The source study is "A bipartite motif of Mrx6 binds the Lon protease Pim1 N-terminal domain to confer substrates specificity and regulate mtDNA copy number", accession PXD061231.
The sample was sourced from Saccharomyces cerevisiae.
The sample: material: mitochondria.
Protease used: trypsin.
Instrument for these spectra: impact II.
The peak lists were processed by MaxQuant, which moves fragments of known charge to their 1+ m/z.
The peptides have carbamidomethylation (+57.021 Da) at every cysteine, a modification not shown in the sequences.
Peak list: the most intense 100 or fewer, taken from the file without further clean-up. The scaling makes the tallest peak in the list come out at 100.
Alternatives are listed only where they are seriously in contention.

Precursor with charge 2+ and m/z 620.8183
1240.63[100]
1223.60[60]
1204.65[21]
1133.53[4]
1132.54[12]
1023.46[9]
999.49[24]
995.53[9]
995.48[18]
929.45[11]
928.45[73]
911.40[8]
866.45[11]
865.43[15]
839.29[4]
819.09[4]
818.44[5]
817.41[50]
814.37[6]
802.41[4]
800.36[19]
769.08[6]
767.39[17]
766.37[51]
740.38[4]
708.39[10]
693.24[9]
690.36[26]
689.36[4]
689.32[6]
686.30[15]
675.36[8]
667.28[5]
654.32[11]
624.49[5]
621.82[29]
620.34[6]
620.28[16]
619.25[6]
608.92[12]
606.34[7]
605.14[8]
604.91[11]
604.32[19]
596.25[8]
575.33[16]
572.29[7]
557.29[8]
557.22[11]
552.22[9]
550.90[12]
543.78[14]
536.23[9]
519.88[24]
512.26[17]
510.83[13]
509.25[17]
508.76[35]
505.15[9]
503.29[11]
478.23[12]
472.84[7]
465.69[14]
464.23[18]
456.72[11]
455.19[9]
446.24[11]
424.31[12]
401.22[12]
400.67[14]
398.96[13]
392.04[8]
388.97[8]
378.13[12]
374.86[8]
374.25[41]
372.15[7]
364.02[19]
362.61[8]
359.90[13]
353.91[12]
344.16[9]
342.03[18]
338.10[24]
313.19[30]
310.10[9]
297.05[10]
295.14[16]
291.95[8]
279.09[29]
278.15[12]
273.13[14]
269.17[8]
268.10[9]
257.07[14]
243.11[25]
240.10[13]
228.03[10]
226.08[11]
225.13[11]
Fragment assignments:
- 374.25: y3
- 503.29: y4
- 689.36: y6
- 817.41: y7
- 508.76: y9++
- 225.13: b2
- 557.29: y5-NH3
- 928.45: y8-NH3
- 464.23: y8-H2O++
- 999.49: y9-NH3
- 278.15: b3-H2O
- 1240.63: precursor
- 929.45: y8-NH3 isotope
Matches: {"(pyro)-QIAQQDAERAK": "highly likely"}
PTMs: cyclisation to pyroglutamate on the N-terminus
Chemical formula: C51H85N17O19
Calculated monoisotopic mass: 1239.6208 Da
Source protein: Prohibitin-1 (PHB1, P40961)
Species: Saccharomyces cerevisiae
Measured neutral mass: 1239.622 Da
Order taken from the database: Q1-I2, A3-Q4, D6-A7, R9-K11